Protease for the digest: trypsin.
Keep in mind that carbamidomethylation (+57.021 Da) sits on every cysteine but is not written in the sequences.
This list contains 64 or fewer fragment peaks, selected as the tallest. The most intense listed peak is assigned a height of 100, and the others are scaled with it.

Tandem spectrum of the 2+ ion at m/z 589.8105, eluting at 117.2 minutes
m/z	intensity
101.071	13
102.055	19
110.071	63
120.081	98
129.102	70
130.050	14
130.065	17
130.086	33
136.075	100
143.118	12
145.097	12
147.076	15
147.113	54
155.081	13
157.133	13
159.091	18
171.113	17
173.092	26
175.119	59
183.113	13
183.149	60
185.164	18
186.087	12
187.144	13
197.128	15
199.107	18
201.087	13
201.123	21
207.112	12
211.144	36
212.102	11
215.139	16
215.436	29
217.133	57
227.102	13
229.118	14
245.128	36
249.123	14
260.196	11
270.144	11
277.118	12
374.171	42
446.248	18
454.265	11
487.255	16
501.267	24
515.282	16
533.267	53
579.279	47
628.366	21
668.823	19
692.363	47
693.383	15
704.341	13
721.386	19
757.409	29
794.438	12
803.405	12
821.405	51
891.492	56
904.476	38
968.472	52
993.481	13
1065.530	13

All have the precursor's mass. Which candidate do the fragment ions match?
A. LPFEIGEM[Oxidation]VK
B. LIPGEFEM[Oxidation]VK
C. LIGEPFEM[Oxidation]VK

Candidate A: LPFEIGEM[Oxidation]VK. The matched b and y ions number 9 for A, 3 for B and 3 for C.

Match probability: 99%
Marked peaks: 120.081 (imm F); 129.102 (y1-H2O); 183.149 (a2); 147.113 (y1); 533.267 (y9++); 968.472 (y8); 821.405 (y7); 579.279 (y5); 692.363 (y6); 374.171 (PFE internal); 904.476 (y8-CH4SO); 211.144 (b2); 130.086 (y1-NH3); 757.409 (y7-CH4SO); 501.267 (y9-CH4SO++); 628.366 (y6-CH4SO); 102.055 (imm E); 515.282 (y5-CH4SO); 487.255 (b4); 1065.530 (y9)